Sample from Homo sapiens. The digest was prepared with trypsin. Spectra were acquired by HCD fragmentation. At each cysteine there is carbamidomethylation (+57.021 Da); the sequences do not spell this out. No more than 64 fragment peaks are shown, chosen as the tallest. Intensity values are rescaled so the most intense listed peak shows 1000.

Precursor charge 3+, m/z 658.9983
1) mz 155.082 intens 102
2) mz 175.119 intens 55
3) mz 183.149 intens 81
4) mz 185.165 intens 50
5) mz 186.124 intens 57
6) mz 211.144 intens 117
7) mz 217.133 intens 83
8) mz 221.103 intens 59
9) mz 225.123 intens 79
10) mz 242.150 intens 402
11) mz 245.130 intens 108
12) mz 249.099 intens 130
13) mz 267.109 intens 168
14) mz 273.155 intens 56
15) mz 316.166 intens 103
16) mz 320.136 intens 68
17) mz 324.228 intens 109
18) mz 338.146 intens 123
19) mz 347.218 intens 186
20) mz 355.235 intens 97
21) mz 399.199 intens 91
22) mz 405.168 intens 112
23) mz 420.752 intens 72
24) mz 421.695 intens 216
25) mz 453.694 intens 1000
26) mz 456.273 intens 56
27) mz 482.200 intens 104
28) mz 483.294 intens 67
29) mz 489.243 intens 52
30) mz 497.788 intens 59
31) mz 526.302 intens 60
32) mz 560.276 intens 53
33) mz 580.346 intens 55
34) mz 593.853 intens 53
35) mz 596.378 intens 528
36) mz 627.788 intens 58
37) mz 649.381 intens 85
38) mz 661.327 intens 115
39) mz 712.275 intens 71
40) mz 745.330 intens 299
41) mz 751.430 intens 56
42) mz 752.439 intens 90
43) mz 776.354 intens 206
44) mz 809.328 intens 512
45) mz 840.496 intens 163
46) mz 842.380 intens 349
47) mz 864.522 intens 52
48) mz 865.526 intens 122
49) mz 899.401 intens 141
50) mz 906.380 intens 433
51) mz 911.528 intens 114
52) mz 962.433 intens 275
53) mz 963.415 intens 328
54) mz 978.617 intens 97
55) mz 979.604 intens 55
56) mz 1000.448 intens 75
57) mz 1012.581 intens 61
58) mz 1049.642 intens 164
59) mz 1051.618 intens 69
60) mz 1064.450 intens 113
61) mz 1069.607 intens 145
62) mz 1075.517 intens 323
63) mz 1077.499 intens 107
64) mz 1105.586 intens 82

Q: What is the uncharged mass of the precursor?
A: 1973.973 Da, where the mass equals 3 times (m/z − 1.00728).

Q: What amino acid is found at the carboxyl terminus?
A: Arginine, i.e. R.

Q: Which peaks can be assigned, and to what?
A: 175.119 -> y1 +R, 712.275 -> y5, 809.328 -> y6 +P, 405.168 -> y6²⁺, 906.380 -> y7 +P, 453.694 -> y7²⁺, 482.200 -> y8²⁺ +G, 1064.450 -> y9 +T, 273.155 -> b3 +SGK, 483.294 -> b5 +PL, 242.150 -> b5²⁺, 596.378 -> b6 +L, 347.218 -> b7²⁺ +P, 840.496 -> b8 +F, 420.752 -> b8²⁺, 911.528 -> b9 +A, 456.273 -> b9²⁺, 1012.581 -> b10 +T, 1069.607 -> b11 +G, 745.330 -> y6-CH4SO, 842.380 -> y7-CH4SO, 421.695 -> y7-CH4SO²⁺, 899.401 -> y8-CH4SO, 1000.448 -> y9-CH4SO, 497.788 -> b10-H2O²⁺, 526.302 -> b11-H2O²⁺, 155.082 -> int. GP, 183.149 -> int. PL-CO, 186.124 -> int. GK, 211.144 -> int. PL, 217.133 -> int. PF-CO, 245.130 -> int. PF, 316.166 -> int. PFA, 324.228 -> int. PLL

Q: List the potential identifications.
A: SGKPLLPFATGPPTECM(+15.99)R (0.99)